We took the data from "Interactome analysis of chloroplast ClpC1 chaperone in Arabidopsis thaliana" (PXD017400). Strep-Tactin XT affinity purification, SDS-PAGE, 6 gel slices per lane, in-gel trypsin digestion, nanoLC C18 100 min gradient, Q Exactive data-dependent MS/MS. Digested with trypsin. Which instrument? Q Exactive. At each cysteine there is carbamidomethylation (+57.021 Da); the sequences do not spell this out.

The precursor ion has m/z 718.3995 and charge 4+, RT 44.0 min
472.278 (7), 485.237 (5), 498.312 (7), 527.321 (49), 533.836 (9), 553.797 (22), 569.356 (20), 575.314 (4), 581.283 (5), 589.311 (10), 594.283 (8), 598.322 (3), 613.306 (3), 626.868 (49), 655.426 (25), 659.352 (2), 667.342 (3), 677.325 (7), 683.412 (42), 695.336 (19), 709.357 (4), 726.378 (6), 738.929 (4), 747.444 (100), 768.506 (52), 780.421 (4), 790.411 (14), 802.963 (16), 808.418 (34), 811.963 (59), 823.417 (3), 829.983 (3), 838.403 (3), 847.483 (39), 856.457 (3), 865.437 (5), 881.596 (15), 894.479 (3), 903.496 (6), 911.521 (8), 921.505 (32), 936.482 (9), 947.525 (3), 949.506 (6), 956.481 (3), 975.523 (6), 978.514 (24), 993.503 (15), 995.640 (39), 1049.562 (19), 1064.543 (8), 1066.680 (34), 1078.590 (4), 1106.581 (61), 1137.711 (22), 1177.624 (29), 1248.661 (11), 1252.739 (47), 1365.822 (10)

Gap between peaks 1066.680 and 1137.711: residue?
The gap is 71.031, which matches alanine (A), residue mass 71.037.

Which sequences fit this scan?
IDEVHTLIGAGAAEGAIDAANILKPALAR 99%

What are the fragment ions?
mz,ion
498.31,y9 2+
527.32,y5
533.84,y10 2+
553.80,b11 2+
569.36,y11 2+
589.31,b12 2+
594.28,b5
626.87,y12 2+
655.43,y6
667.34,a6
677.33,b6-H2O
683.41,y13 2+
695.34,b6
738.93,y15-NH3 2+
747.44,y15 2+
768.51,y7
780.42,a7
790.41,b7-H2O
802.96,y16-H2O 2+
808.42,b7
811.96,y16 2+
847.48,y17 2+
881.60,y8
903.50,b8-H2O
911.52,y19 2+
921.51,b8
975.52,y21 2+
978.51,b9
995.64,y9
1049.56,b10
1066.68,y10
1078.59,a11
1106.58,b11
1137.71,y11
1177.62,b12
1248.66,b13
1252.74,y12
1365.82,y13

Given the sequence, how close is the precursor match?
By calculation the m/z is 718.3988, which means an error of +1.0 ppm.